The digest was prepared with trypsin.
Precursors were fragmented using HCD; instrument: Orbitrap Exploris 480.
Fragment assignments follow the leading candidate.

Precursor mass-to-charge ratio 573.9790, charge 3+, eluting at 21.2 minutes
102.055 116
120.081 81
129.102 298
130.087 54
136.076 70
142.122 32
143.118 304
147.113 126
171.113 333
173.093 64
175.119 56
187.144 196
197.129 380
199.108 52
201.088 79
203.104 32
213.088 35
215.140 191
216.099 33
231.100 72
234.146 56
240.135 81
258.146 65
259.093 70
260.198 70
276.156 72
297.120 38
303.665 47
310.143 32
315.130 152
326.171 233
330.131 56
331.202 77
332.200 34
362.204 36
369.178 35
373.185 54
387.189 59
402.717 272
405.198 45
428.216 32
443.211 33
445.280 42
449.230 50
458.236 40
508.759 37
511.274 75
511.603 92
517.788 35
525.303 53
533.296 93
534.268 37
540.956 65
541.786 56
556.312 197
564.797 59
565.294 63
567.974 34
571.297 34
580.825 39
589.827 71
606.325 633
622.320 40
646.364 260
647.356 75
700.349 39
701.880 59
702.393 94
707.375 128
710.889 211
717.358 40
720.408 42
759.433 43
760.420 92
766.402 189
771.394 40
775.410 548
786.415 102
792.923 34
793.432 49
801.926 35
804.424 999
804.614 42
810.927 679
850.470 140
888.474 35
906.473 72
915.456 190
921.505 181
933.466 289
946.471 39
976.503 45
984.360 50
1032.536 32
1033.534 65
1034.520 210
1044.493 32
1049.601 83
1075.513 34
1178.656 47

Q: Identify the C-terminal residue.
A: Lysine, symbol K.

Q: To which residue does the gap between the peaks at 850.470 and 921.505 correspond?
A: The spacing comes out at 71.035. That corresponds to alanine (A), residue mass 71.037.

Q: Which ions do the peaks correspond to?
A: 147.113: y1 +K, 276.156: y2 +E, 405.198: y3 +E, 203.104: y3²⁺, 533.296: y4 +K, 850.470: y7 +GFI, 921.505: y8 +A, 1049.601: y9 +K, 525.303: y9²⁺, 589.827: y10²⁺ +E, 646.364: y11²⁺ +L, 710.889: y12²⁺ +E, 775.410: y13²⁺ +E, 810.927: y14²⁺ +A, 540.956: y14³⁺, 171.113: b2 +VA, 129.102: y1-H2O, 130.087: y1-NH3, 258.146: y2-H2O, 387.189: y3-H2O, 580.825: y10-H2O²⁺, 701.880: y12-H2O²⁺, 766.402: y13-H2O²⁺, 801.926: y14-H2O²⁺, 143.118: a2, 567.974: p-H2O³⁺, 330.131: AEE internal, 443.211: AEEL internal, 102.055: immonium E, 120.081: immonium F

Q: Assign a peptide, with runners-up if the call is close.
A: {"VAEELEKAGFIKEEK": "99%"}